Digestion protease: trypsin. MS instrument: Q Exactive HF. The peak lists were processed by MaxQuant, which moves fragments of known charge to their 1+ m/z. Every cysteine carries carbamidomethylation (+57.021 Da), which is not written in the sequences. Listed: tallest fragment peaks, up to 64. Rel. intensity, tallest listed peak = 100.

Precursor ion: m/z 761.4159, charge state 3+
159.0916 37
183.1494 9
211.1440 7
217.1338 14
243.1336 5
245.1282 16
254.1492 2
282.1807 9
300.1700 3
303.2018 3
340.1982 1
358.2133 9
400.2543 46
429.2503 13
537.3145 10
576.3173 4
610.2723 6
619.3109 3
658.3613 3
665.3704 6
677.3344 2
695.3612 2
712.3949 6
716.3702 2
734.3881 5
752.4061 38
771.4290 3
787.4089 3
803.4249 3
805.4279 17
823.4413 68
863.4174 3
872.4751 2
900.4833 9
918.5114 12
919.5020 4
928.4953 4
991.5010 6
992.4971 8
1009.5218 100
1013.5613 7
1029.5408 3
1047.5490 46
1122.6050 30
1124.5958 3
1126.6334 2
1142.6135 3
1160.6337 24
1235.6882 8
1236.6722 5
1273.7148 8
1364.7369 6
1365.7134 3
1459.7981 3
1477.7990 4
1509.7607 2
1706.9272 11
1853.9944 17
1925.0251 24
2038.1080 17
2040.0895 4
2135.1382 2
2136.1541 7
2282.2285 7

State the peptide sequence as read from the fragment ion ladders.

Precursor: m/z 761.4159; charge: 3+; neutral mass: 2281.226 Da.

Start at 19.018 (water plus a proton) and follow the y series from the C-terminus:
y(n) 303.2018: +284.1840 = a gap consistent with K + R
y(n) 400.2543: +97.0525 = P
y(n) 537.3145: +137.0602 = H
y(n) 665.3704: +128.0559 = Q
y(n) 752.4061: +87.0357 = S
y(n) 823.4413: +71.0352 = A
y(n) 1009.5218: +186.0805 = W
y(n) 1122.6050: +113.0832 = L/I
y(n) 1235.6882: +113.0832 = L/I
y(n) 1364.7369: +129.0487 = E
y(n) 1706.9272: +342.1903 = a gap consistent with R + W
y(n) 1853.9944: +147.0672 = F
y(n) 1925.0251: +71.0307 = A
y(n) 2038.1080: +113.0829 = L/I
Intact peptide (MH+) less the final y ion: 244.13 = a gap consistent with F + P, or L/I + M

The b-ion series, read from the N-terminus, with a start of 1.007 (one proton):
b2 245.1282: +244.1209 = a gap consistent with F + P, or L/I + M
b3 358.2133: +113.0851 = L/I
b4 429.2503: +71.0370 = A
b5 576.3173: +147.0670 = F
b7 734.3881: +158.0708 = a gap consistent with A + S, or G + T
b8 805.4279: +71.0398 = A
b9 918.5114: +113.0835 = L/I
b10 1047.5490: +129.0376 = E
b11 1160.6337: +113.0847 = L/I
b12 1273.7148: +113.0811 = L/I
b13 1459.7981: +186.0833 = W

Reading, N- to C-terminus: [244.1209]LAF[158.0708]ALELLWASQHP[284.1840] (unresolved stretches are given as masses). L = Leu or Ile.

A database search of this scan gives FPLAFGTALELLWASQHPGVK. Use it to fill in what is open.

FP accounts for the 244.1209 gap (calc. 244.121).
GT accounts for the 158.0708 gap (calc. 158.069).
GVK accounts for the 284.1840 gap (calc. 284.185).
The peptide's calculated mass is 2281.226 Da.

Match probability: 99%
Annotated peaks:
159.0916,imm. W
183.1494,internal PL-CO
211.1440,internal PL
217.1338,a(2)
243.1336,internal LE
245.1282,b(2)
254.1492,internal PGV
282.1807,internal PLA
300.1700,internal LW
303.2018,y(3)
340.1982,b(3)-H2O
358.2133,b(3)
400.2543,y(4)
429.2503,b(4)
537.3145,y(5)
576.3173,b(5)
665.3704,y(6)
712.3949,y(20)+++
716.3702,b(7)-H2O
734.3881,b(7)
752.4061,y(7)
787.4089,b(8)-H2O
805.4279,b(8)
823.4413,y(8)
918.5114,b(9)
991.5010,y(9)-H2O
992.4971,y(9)-NH3
1009.5218,y(9)
1029.5408,b(10)-H2O
1047.5490,b(10)
1122.6050,y(10)
1142.6135,b(11)-H2O
1160.6337,b(11)
1235.6882,y(11)
1273.7148,b(12)
1364.7369,y(12)
1459.7981,b(13)
1477.7990,y(13)
1706.9272,y(16)
1853.9944,y(17)
1925.0251,y(18)
2038.1080,y(19)
2135.1382,y(20)
2136.1541,b(20)
2282.2285,precursor